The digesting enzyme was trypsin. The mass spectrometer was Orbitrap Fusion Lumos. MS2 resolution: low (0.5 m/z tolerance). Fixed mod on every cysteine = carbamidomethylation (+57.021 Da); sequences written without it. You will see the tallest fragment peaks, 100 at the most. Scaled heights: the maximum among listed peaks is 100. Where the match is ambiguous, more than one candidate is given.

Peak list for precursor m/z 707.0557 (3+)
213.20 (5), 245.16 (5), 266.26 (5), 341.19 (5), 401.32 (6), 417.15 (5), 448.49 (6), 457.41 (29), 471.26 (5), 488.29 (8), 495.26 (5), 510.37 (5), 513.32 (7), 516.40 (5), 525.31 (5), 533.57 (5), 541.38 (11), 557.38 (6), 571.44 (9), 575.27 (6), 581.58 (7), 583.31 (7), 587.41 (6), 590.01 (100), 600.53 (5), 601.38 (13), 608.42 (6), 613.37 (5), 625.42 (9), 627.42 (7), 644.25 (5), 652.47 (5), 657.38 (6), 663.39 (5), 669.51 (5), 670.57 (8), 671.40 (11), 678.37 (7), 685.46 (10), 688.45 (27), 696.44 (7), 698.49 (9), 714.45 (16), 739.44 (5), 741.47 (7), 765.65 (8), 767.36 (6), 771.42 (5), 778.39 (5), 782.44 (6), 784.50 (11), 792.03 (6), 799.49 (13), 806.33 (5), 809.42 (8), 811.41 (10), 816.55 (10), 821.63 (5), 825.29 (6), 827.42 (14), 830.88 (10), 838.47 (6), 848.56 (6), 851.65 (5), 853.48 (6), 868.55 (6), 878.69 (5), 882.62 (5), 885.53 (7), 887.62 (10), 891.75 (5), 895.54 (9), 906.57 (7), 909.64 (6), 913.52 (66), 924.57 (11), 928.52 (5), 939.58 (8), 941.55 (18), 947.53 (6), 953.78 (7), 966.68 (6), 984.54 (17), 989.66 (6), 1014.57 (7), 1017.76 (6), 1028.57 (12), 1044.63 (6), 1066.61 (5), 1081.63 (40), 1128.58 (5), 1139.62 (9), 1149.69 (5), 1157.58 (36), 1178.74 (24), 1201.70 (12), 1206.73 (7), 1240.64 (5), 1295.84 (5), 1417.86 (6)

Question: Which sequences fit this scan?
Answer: GPFDALLLNPPAPQTADLLR
Chance of being right: 99%

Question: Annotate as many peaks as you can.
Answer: 401.32 is y3; 417.15 is b4; 457.41 is y8(2+); 488.29 is b5; 516.40 is y4; 541.38 is y10(2+); 583.31 is b6-H2O; 587.41 is y5; 590.01 is y11(2+); 601.38 is b6; 652.47 is b13(2+); 671.40 is y6-NH3; 688.45 is y6; 696.44 is b7-H2O; 714.45 is b7; 799.49 is y7-NH3 or a8; 816.55 is y7 or y15(2+); 827.42 is b8; 895.54 is y8-H2O; 909.64 is y17(2+); 913.52 is y8; 924.57 is b9-NH3; 941.55 is b9; 984.54 is y9; 1081.63 is y10; 1178.74 is y11; 1206.73 is b12